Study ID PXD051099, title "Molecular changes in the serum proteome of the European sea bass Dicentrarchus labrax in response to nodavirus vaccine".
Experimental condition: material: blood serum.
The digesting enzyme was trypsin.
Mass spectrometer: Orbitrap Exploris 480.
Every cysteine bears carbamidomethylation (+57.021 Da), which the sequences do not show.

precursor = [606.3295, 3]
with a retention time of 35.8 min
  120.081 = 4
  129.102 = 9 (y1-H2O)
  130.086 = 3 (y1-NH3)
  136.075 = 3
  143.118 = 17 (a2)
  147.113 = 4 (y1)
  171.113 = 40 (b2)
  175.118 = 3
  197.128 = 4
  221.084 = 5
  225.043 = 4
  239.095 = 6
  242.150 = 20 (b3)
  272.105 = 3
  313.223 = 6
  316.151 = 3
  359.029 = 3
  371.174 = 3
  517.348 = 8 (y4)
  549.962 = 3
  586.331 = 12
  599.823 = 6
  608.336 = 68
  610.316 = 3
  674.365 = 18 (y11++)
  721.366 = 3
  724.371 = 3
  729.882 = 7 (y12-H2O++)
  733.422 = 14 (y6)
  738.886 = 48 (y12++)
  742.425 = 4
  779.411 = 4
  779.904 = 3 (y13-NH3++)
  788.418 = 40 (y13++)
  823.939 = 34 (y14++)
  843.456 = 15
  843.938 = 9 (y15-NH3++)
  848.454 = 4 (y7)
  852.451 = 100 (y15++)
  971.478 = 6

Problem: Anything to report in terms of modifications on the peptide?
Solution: Negative.

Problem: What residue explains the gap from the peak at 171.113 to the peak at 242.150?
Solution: The residue matching the gap of 71.037 is alanine (A), residue mass 71.037.

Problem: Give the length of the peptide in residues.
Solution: Length: 16 residues.

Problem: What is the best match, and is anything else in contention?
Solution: LGAVETRLEDSETRLK
Assignment confidence: 0.99

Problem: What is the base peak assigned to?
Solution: m/z: 852.451 | Ion: y15++ | Description: the last 15 residues (GAVETRLEDSETRLK), charge 2+

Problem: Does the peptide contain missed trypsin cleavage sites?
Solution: Total missed: 2 (after R7 and R14).

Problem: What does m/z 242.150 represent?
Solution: The peak at m/z 242.150 is assigned to b3, which represents the first 3 residues (LGA), charge 1+.

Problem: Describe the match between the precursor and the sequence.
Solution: The expected m/z is 606.3303, making the error -1.3 ppm.